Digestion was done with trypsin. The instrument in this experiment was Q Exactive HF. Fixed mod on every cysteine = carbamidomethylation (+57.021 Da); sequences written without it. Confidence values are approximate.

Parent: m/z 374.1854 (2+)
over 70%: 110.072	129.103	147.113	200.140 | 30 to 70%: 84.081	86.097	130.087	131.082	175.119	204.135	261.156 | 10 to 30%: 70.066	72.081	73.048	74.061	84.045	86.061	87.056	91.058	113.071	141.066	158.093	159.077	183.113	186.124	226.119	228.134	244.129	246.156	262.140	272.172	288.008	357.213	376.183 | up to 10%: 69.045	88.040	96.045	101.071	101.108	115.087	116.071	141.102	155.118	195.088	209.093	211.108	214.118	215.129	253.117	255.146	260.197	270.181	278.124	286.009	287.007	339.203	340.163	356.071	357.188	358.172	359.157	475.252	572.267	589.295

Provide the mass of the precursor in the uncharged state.
Take the m/z, subtract 1.00728, multiply what remains by 2, and you get 746.356 Da.

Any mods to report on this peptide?
None to report.

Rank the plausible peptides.
GTNVNDK, probability 98%

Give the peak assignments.
72.081: Imm-V, 74.061: Imm-T, 84.081: Imm-K-NH3, 87.056: Imm-N, 88.040: Imm-D, 101.108: Imm-K, 129.103: y1-H2O, 130.087: y1-NH3, 131.082: a2, 141.066: b2-H2O, 147.113: y1, 159.077: b2, 244.129: y2-H2O, 262.140: y2, 358.172: y3-H2O, 359.157: y3-NH3, 376.183: y3, 475.252: y4, 572.267: y5-NH3, 589.295: y5